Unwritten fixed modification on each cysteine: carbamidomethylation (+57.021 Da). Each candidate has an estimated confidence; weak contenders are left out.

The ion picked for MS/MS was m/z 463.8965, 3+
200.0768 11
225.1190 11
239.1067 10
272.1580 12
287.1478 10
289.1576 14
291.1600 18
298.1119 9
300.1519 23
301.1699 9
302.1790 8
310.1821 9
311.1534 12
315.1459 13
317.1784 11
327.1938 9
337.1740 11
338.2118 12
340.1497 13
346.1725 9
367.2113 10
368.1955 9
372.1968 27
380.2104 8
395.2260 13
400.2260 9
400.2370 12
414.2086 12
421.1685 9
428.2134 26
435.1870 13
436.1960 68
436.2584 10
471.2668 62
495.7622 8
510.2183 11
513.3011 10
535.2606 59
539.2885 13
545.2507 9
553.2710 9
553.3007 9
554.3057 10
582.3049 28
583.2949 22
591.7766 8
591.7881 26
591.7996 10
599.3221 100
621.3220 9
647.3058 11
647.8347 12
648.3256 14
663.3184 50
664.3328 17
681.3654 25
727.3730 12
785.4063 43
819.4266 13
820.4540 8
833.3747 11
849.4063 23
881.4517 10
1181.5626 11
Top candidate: DALQLWQVM[Oxidation]NR (prob. 0.99)
Monoisotopic mass: 1388.6871 Da; Error: -13.9 ppm; Share of listed intensity explained: 43%; Bonds covered: 7 of 10; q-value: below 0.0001; Taxon: Mus musculus; Measured neutral mass: 1388.668 Da
Explained peaks:
599.3221	y5-CH4SO
436.1960	y3
471.2668	y4-CH4SO
535.2606	y4
663.3184	y5
372.1968	y3-CH4SO
428.2134	b4
849.4063	y6
300.1519	b3
289.1576	y2
727.3730	b6
272.1580	a3
414.2086	int. WQV

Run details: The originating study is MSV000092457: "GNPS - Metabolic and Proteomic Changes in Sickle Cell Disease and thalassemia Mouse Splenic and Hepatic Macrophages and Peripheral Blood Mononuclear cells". The material is from Mus musculus. Sample details: material: spleen macrophages; health: beta-thalassemia; genotype: Hbbth3/+ (heterozygous beta1/beta2 globin deletion). The digest was prepared with trypsin. Measurements were performed with timsTOF Pro 2 as the instrument.